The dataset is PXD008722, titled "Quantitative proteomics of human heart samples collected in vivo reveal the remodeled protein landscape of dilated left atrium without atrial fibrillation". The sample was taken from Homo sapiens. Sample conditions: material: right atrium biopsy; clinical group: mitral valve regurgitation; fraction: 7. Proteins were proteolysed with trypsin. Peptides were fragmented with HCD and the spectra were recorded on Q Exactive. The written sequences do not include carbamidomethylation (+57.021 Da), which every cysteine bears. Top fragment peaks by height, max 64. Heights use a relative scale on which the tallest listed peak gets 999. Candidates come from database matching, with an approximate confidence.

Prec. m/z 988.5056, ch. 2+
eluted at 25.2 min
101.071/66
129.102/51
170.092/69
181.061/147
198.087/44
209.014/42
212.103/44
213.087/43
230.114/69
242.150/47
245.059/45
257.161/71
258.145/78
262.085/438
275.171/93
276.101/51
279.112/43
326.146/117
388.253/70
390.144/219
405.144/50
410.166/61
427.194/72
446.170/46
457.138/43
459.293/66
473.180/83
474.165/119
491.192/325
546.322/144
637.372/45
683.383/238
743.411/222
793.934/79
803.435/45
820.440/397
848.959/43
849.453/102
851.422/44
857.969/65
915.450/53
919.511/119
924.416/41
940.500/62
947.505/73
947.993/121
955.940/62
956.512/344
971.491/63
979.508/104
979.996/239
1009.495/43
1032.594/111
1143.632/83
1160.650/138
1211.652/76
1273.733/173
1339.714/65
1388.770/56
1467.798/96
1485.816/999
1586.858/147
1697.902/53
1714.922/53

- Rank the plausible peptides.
    NM(ox)QTPDIQLVHHSAIQK	99%

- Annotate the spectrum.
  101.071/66 immonium Q
129.102/51 y1-H2O
170.092/69 unassigned
181.061/147 unassigned
198.087/44 b2-CH4SO
209.014/42 unassigned
212.103/44 internal-QT-H2O
213.087/43 internal-PD
230.114/69 internal-QT
242.150/47 internal-IQ
245.059/45 b2-NH3
257.161/71 y2-H2O
258.145/78 y2-NH3
262.085/438 b2
275.171/93 y2
276.101/51 internal-M(ox)Q
279.112/43 unassigned
326.146/117 b3-CH4SO
388.253/70 y3
390.144/219 b3
405.144/50 unassigned
410.166/61 unassigned
427.194/72 b4-CH4SO
446.170/46 unassigned
457.138/43 unassigned
459.293/66 y4
473.180/83 b4-H2O
474.165/119 b4-NH3
491.192/325 b4
546.322/144 y5
637.372/45 y11 2+
683.383/238 y6
743.411/222 y13 2+
793.934/79 y14 2+
803.435/45 unassigned
820.440/397 y7
848.959/43 y15-H2O 2+
849.453/102 y15-NH3 2+
851.422/44 b15 2+
857.969/65 y15 2+
915.450/53 b16 2+
919.511/119 y8
924.416/41 unassigned
940.500/62 unassigned
947.505/73 unassigned
947.993/121 unassigned
955.940/62 unassigned
956.512/344 unassigned
971.491/63 unassigned
979.508/104 unassigned
979.996/239 parent-NH3 2+
1009.495/43 unassigned
1032.594/111 y9
1143.632/83 y10-NH3
1160.650/138 y10
1211.652/76 unassigned
1273.733/173 y11
1339.714/65 unassigned
1388.770/56 y12
1467.798/96 y13-H2O
1485.816/999 y13
1586.858/147 y14
1697.902/53 y15-NH3
1714.922/53 y15